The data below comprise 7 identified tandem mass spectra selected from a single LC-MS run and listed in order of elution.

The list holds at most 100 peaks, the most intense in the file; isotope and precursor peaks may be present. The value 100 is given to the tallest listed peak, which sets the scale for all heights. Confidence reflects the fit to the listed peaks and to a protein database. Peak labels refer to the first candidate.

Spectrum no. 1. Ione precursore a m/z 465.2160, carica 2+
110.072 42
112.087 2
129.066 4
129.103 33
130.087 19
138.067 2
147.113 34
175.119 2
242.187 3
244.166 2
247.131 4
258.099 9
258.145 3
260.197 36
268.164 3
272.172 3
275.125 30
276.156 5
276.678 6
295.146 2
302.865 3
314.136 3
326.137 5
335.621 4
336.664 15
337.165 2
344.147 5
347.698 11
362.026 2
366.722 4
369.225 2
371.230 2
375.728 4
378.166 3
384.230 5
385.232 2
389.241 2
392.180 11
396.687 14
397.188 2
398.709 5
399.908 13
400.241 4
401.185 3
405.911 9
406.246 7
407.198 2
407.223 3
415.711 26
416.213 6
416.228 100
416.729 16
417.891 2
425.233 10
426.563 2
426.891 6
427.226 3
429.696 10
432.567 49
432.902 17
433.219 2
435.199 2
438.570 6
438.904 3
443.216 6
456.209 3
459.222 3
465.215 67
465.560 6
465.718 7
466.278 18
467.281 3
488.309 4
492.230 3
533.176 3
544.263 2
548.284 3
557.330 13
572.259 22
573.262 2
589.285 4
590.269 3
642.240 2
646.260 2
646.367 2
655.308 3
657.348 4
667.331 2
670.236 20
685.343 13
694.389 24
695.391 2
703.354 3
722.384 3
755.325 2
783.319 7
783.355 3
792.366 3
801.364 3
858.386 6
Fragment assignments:
110.072 → imm(H)
129.103 → y(1)-H2O
130.087 → y(1)-NH3
147.113 → y(1)
242.187 → y(2)-H2O
247.131 → a(2)
260.197 → y(2)
275.125 → b(2)
335.621 → b(5)++
344.147 → b(3)-H3PO4
347.698 → y(6)-H3PO4++
371.230 → y(3)-H2O
389.241 → y(3)
396.687 → y(6)++
397.188 → y(6)++ isotope
416.228 → prec-H3PO4++
416.729 → prec-H3PO4++ isotope
443.216 → b(4)-H3PO4
456.209 → prec-H2O++
465.215 → prec++
465.718 → prec++ isotope
488.309 → y(4)
533.176 → internal HS[Phospho]VE
557.330 → y(5)-H3PO4
572.259 → b(5)-H3PO4
573.262 → b(5)-H3PO4 isotope
642.240 → a(5)
655.308 → y(5)
670.236 → b(5)
685.343 → b(6)-H3PO4
694.389 → y(6)-H3PO4
695.391 → y(6)-H3PO4 isotope
755.325 → a(6)
783.319 → b(6)
792.366 → y(6)
Candidate: HHS[Phospho]VEIK
Match probability: 99%
Modifications: phosphorylation on S3 | Error: +0.7 ppm | Bond coverage: 6 of 6 | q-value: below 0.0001

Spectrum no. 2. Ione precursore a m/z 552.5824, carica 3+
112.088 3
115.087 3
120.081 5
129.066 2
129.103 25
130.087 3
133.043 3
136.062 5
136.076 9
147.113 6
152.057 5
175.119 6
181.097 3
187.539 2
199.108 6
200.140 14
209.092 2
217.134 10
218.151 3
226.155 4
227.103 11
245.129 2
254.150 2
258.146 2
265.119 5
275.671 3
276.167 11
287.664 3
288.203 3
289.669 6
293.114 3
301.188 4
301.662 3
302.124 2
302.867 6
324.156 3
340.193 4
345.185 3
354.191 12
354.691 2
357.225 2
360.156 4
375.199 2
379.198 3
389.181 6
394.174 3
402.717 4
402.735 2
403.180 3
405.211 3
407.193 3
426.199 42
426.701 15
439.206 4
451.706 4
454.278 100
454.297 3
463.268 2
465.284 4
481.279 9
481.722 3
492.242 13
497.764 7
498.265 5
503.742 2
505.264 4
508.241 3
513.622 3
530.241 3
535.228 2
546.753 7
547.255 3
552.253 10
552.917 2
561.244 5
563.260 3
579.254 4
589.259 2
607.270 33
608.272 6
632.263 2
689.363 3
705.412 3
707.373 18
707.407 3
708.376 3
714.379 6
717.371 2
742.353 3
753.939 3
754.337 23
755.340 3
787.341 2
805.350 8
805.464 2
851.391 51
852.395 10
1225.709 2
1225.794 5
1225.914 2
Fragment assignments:
112.088 → imm(R-NH3)
120.081 → imm(F)
175.119 → y(1)
181.097 → internal TP-H2O
199.108 → internal TP
200.140 → b(2)
209.092 → internal PE-H2O
217.134 → internal PF-CO
227.103 → internal PE
245.129 → internal PF
276.167 → y(2)
289.669 → b(6)-H3PO4++
301.188 → b(3)
324.156 → internal PEP
354.191 → b(7)-H3PO4++
354.691 → b(7)-H3PO4++ isotope
360.156 → internal PFD
394.174 → b(7)-H2O++
402.717 → b(8)-H3PO4++
403.180 → b(7)++
405.211 → y(3)
426.199 → y(7)++
426.701 → y(7)++ isotope
451.706 → b(8)++
481.279 → b(5)-H3PO4
492.242 → y(4)
530.241 → y(9)-H2O++
561.244 → b(5)-H2O
579.254 → b(5)
589.259 → y(5)-H2O
607.270 → y(5)
608.272 → y(5) isotope
707.373 → b(7)-H3PO4
708.376 → b(7)-H3PO4 isotope
754.337 → y(6)
755.340 → y(6) isotope
787.341 → b(7)-H2O
805.350 → b(7)
851.391 → y(7)
852.395 → y(7) isotope
Candidate: AKTPT[Phospho]PEPFDSETR
Match probability: 95%
Modifications: phosphorylation on T5 | Error: +0.8 ppm | Bond coverage: 10 of 13 | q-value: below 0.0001

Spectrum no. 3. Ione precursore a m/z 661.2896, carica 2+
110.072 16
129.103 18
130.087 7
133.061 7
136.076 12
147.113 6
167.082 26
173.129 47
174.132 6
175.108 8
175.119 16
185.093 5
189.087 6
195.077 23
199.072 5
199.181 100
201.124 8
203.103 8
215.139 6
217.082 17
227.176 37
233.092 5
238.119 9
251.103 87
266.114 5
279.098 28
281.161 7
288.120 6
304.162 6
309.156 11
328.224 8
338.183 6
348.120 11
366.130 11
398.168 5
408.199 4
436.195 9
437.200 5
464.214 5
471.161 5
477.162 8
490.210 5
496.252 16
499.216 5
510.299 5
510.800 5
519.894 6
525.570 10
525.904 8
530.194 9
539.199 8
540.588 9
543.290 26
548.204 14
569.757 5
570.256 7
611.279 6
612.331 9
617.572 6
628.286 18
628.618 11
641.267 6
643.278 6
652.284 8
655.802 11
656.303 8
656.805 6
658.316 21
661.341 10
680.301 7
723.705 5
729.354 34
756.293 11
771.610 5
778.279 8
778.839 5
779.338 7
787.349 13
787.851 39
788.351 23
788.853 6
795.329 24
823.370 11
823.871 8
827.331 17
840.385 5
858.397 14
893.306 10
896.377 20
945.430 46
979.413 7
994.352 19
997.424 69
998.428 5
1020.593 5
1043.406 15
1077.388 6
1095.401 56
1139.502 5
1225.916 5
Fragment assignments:
136.076 → imm(Y)
175.119 → y(1)
199.181 → a(2)
227.176 → b(2)
328.224 → b(3)
338.183 → y(2)
398.168 → y(7)-H3PO4++
496.252 → y(4)
499.216 → y(9)-H3PO4++
539.199 → y(9)-H2O++
548.204 → y(9)++
611.279 → y(5)
652.284 → prec-H2O++
680.301 → y(6)-H3PO4
778.279 → y(6)
795.329 → y(7)-H3PO4
893.306 → y(7)
896.377 → y(8)-H3PO4
994.352 → y(8)
997.424 → y(9)-H3PO4
998.428 → y(9)-H3PO4 isotope
1077.388 → y(9)-H2O
1095.401 → y(9)
Candidate: LITTDS[Phospho]DGTYR
Match probability: 99%
Modifications: phosphorylation on S6 | Error: +3.6 ppm | Bond coverage: 8 of 10 | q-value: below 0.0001

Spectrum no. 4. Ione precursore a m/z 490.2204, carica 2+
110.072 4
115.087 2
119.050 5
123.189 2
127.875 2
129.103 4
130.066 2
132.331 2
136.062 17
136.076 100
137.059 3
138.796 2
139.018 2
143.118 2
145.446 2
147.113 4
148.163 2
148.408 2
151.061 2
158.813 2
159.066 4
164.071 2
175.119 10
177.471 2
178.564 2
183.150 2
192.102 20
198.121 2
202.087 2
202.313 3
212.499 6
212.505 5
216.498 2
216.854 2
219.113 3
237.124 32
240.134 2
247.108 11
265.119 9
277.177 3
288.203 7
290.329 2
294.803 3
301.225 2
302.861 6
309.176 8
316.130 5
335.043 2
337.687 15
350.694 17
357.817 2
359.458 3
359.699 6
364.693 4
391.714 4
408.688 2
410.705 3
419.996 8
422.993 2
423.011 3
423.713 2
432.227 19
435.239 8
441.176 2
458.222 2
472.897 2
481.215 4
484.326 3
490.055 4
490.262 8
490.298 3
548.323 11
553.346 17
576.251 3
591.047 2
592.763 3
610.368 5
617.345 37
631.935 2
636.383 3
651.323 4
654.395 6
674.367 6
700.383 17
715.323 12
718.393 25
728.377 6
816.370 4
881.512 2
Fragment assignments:
136.076 → imm(Y)
175.119 → y(1)
237.124 → a(2)
247.108 → b(2)-H2O
265.119 → b(2)
288.203 → y(2)
309.176 → y(5)-H3PO4++
359.699 → y(6)-H3PO4++
408.688 → y(6)++
435.239 → y(3)
458.222 → prec-CH4SO++
481.215 → prec-H2O++
484.326 → y(4)-CH4SO
548.323 → y(4)
617.345 → y(5)-H3PO4
651.323 → y(5)-CH4SO
715.323 → y(5)
718.393 → y(6)-H3PO4
816.370 → y(6)
Candidate: YTS[Phospho]LM[Oxidation]LR
Match probability: 99%
Modifications: phosphorylation on S3 and oxidation on M5 | Error: +1.7 ppm | Bond coverage: 6 of 6 | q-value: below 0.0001

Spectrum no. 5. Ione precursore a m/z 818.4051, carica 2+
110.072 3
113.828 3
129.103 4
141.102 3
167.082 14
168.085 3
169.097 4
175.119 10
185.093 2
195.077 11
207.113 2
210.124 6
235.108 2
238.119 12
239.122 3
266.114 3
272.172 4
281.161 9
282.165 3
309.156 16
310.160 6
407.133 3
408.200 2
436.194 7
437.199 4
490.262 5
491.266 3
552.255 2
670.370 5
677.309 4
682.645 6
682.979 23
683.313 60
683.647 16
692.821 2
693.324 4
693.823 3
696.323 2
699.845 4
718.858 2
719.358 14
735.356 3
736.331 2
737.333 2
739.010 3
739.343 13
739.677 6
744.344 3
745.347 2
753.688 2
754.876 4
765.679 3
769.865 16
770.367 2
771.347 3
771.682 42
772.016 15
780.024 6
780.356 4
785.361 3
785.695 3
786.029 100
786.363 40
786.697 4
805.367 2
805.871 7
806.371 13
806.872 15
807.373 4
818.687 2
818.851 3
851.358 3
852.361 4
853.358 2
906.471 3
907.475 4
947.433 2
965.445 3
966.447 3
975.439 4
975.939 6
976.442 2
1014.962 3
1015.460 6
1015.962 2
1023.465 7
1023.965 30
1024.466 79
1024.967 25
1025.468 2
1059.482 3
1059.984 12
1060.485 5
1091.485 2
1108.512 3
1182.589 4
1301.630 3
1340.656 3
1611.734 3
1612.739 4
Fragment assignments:
129.103 → y(1)-H2O
718.858 → y(14)++
906.471 → y(8)
Candidate: GAAPSASSTPTIIAS[Phospho]PK
Match probability: 85%
Modifications: phosphorylation on S15 | Error: +2.4 ppm | Bond coverage: 2 of 16

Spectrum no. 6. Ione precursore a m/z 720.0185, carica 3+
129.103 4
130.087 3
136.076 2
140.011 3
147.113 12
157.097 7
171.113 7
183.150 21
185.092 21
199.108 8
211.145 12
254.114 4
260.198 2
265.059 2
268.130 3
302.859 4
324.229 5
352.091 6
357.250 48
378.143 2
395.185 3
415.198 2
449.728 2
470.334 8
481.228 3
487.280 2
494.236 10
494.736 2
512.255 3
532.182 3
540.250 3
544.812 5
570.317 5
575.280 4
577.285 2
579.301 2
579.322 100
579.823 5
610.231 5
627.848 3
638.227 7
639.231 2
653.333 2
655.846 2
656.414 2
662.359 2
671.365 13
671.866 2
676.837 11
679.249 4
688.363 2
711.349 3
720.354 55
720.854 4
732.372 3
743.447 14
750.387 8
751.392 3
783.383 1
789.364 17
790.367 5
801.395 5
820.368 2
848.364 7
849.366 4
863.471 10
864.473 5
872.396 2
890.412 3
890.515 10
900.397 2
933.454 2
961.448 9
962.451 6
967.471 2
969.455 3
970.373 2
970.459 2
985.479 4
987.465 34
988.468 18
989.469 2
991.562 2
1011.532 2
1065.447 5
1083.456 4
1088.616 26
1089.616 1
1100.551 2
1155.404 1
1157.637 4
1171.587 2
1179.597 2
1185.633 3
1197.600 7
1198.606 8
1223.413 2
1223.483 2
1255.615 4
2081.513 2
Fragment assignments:
129.103 → y(1)-H2O
130.087 → y(1)-NH3
147.113 → y(1)
324.229 → internal IPI
378.143 → internal S[Phospho]PI
395.185 → y(7)++
494.236 → y(9)++
494.736 → y(9)++ isotope
540.250 → b(5)-H3PO4
577.285 → y(5)
610.231 → a(5)
638.227 → b(5)
639.231 → b(5) isotope
655.846 → y(12)++
750.387 → b(7)-H3PO4
751.392 → b(7)-H3PO4 isotope
789.364 → y(7)
790.367 → y(7) isotope
820.368 → a(7)
848.364 → b(7)
849.366 → b(7) isotope
863.471 → b(8)-H3PO4
864.473 → b(8)-H3PO4 isotope
872.396 → y(8)-H2O
890.412 → y(8)
933.454 → a(8)
961.448 → b(8)
962.451 → b(8) isotope
969.455 → y(9)-H2O
970.459 → y(9)-H2O isotope
987.465 → y(9)
988.468 → y(9) isotope
989.469 → y(9) 2nd isotope
1100.551 → y(10)
1171.587 → b(10)
1179.597 → y(11)-H2O
1197.600 → y(11)
1198.606 → y(11) isotope
Candidate: MES[Phospho]PIPILPLPTPDAETEK
Match probability: 99%
Modifications: phosphorylation on S3 | Error: +0.9 ppm | Bond coverage: 9 of 18 | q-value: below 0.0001

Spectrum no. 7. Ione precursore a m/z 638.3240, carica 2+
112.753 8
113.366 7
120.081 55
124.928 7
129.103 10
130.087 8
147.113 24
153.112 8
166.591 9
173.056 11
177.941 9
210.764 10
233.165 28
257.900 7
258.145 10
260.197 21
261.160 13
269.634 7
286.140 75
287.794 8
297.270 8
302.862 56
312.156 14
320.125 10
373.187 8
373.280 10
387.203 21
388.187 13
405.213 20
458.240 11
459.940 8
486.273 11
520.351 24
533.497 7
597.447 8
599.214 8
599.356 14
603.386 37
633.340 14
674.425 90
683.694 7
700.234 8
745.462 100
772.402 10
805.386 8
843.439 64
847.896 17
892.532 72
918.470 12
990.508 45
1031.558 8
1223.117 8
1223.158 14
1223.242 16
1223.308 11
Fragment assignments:
120.081 → imm(F)
129.103 → y(1)-H2O
130.087 → y(1)-NH3
147.113 → y(1)
173.056 → b(2)
233.165 → internal LF-CO
258.145 → a(3)
260.197 → y(2)
261.160 → internal LF
286.140 → b(3)
373.280 → y(3)
520.351 → y(4)
603.386 → y(5)-H3PO4
674.425 → y(6)-H3PO4
745.462 → y(7)-H3PO4
772.402 → y(6)
805.386 → b(8)-H3PO4
843.439 → y(7)
892.532 → y(8)-H3PO4
918.470 → b(9)-H3PO4
990.508 → y(8)
1031.558 → b(10)-H3PO4
Candidate: GDLFAAT[Phospho]FLIK
Match probability: 99%
Modifications: phosphorylation on T7 | Error: +1.8 ppm | Bond coverage: 8 of 10 | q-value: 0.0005

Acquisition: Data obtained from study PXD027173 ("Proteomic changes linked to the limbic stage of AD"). Material from Homo sapiens was analysed. Postmortem brain regions affected in the limbic stage of Alzheimer's disease (Braak III-IV) were compared with control brains by global proteomics, acetylation stoichiometry and phosphoproteomics. The regions are total hippocampus, CA1, entorhinal cortex and perirhinal cortex. Only 7 runs are deposited here, all from Alzheimer's disease tissue, mostly phosphoproteome runs. The sample: material: brain tissue, entorhinal cortex; clinical group: Alzheimer's disease (Braak stage III-IV); extract: Fe(III)-IMAC phosphopeptide enrichment. Proteins were cut into peptides with trypsin. Acquisition: HCD on Q Exactive HF.